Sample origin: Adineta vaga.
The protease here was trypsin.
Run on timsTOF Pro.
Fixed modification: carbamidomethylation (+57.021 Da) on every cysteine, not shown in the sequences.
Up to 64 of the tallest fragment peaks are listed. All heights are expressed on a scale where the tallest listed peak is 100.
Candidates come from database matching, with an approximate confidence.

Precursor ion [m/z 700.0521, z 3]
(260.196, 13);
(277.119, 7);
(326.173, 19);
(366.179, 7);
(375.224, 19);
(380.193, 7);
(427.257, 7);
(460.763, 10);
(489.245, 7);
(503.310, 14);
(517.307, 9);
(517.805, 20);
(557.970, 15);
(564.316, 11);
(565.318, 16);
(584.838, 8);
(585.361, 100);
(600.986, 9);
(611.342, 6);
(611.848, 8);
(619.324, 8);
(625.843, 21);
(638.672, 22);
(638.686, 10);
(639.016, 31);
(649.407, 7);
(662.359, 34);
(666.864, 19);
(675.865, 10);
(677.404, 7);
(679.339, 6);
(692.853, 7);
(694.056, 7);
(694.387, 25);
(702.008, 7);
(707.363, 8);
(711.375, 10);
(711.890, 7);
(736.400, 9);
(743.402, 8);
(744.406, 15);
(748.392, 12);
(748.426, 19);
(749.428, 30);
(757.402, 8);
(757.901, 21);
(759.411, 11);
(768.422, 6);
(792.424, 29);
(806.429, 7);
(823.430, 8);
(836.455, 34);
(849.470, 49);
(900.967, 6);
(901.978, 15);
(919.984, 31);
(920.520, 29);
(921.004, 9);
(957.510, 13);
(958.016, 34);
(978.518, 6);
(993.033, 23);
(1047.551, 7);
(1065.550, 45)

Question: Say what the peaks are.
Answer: 260.20 is y2; 326.17 is int(PLD); 366.18 is int(LDH); 375.22 is y3; 380.19 is int(HLE); 460.76 is b8^2+; 517.31 is b9^2+; 585.36 is y5; 600.99 is y15^3+; 662.36 is y17^3+; 666.86 is b12-H2O^2+; 675.87 is b12^2+; 694.06 is precursor-H2O^3+; 694.39 is precursor-NH3^3+; 748.39 is b13-H2O^2+; 748.43 is y6; 757.40 is b13^2+; 792.42 is b7; 849.47 is y7; 900.97 is y15^2+; 919.98 is b16^2+; 920.52 is b8; 957.51 is y16^2+; 978.52 is y8; 993.03 is y17^2+; 1065.55 is y9

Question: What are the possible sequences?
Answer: IALDHLEKISETYPLDLK
Est. probability: 0.99
Alternative assignments: none in contention